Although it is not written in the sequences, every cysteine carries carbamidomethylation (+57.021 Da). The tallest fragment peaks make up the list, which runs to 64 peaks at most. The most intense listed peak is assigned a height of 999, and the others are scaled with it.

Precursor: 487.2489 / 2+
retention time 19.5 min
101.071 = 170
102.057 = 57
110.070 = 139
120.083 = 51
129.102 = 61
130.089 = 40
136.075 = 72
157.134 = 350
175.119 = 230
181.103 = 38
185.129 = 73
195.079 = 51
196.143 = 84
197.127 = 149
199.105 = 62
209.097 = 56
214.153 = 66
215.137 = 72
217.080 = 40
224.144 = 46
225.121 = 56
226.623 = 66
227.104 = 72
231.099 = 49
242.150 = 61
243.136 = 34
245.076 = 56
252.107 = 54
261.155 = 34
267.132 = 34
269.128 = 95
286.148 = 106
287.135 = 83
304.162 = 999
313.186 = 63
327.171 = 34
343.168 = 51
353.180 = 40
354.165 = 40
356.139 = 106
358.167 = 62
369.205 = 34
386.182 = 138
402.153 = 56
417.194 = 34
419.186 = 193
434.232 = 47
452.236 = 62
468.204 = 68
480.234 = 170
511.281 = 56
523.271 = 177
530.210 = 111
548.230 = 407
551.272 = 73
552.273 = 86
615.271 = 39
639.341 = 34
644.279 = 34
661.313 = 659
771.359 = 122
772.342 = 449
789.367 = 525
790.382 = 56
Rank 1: ALQLEDER
Assignment confidence: firm, 99%
Mods: none
Chemical formula: C40H68N12O16
Theoretical neutral mass: 972.4876 Da
Error: -4.5 ppm
Intensity explained: 65%
Bonds covered: 6 of 7
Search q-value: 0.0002
Assignments:
- y1 +R, 175.119
- y2 +E, 304.162
- y3 +D, 419.186
- y4 +E, 548.230
- y5 +L, 661.313
- y6 +Q, 789.367
- b2 +AL, 185.129
- b3 +Q, 313.186
- y2-H2O, 286.148
- y2-NH3, 287.135
- y5-NH3, 644.279
- y6-H2O, 771.359
- y6-NH3, 772.342
- y6-H2O 2+, 386.182
- a2, 157.134
- int. LQ-CO, 214.153
- int. LE-CO, 215.137
- int. ED-CO, 217.080
- int. LE-H2O, 225.121
- int. LQ, 242.150
- int. LE, 243.136
- int. ED, 245.076
- imm Q, 101.071

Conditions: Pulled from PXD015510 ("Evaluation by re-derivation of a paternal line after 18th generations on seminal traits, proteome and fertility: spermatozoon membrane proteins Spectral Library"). Sample source (organism): Oryctolagus cuniculus cuniculus. The study asks whether 18 generations of selection for daily growth in a paternal rabbit line changed seminal traits, seminal plasma and sperm proteome, and fertility, comparing two groups re-derived from vitrified embryos. This dataset is the spectral library for spermatozoon membrane proteins, built from a pool of all membrane samples. Conditions of this sample: strain: paternal line R; material: spermatozoa. Protease: trypsin. Acquisition was done on TripleTOF 5600.